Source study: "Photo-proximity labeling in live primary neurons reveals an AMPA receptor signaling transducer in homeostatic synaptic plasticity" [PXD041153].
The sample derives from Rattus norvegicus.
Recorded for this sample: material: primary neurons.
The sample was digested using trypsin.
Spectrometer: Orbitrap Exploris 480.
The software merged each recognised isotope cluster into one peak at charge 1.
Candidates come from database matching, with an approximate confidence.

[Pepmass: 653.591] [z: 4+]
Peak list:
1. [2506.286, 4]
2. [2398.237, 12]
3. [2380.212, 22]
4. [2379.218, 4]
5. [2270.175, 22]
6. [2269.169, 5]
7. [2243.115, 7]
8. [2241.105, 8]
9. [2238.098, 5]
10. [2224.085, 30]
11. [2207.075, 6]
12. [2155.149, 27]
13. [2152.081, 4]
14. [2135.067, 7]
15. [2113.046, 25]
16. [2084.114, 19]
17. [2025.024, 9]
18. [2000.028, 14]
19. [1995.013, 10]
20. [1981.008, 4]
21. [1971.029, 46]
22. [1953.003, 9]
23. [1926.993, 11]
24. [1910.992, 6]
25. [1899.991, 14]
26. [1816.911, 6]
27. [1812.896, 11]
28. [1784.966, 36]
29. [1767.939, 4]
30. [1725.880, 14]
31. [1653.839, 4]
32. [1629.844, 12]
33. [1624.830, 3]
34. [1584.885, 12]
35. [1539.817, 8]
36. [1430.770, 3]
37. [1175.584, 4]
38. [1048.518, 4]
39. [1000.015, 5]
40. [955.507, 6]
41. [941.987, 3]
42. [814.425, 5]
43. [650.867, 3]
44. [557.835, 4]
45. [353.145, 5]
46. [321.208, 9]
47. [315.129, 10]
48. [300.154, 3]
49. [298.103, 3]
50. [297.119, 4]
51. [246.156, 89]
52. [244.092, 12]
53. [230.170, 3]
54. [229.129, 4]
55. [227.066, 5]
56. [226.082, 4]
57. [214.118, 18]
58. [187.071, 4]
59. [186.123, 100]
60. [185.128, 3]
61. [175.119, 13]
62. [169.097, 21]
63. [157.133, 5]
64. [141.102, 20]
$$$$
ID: NVQDAIADAEQRGEHALK(+304.21)DAR
Match probability: 99%
Modified residues: a TMTpro tag on K18
Formula: C102[13C]7H180N34[15N]2O38
Theoretical neutral mass: 2610.3435 Da
Share of listed intensity explained: 61%
Bond coverage: 12 of 20
From protein: Keratin, type II cytoskeletal 2 epidermal (KRT2, P35908)
Location: 419-439
Residues whose order the peaks leave open: N1-V2, A9-E10, Q11-R12, G13-E14, H15-D19
Explained peaks: internal AI-CO = 157.133, y1 = 175.119, internal AI = 185.128, a2 = 186.123, internal DA = 187.071, b2 = 214.118, y2-NH3 = 229.129, internal QD = 244.092, y2 = 246.156, internal DAI = 300.154, internal QDA = 315.129, y7++ = 557.835, y9++ = 650.867, y14-NH3++ = 941.987, y11 = 1584.885, y13-NH3 = 1767.939, y13 = 1784.966, y14 = 1899.991, y15-H2O = 1953.003, y15 = 1971.029, y16 = 2084.114, y17 = 2155.149, y18 = 2270.175, y19-H2O = 2380.212, y19 = 2398.237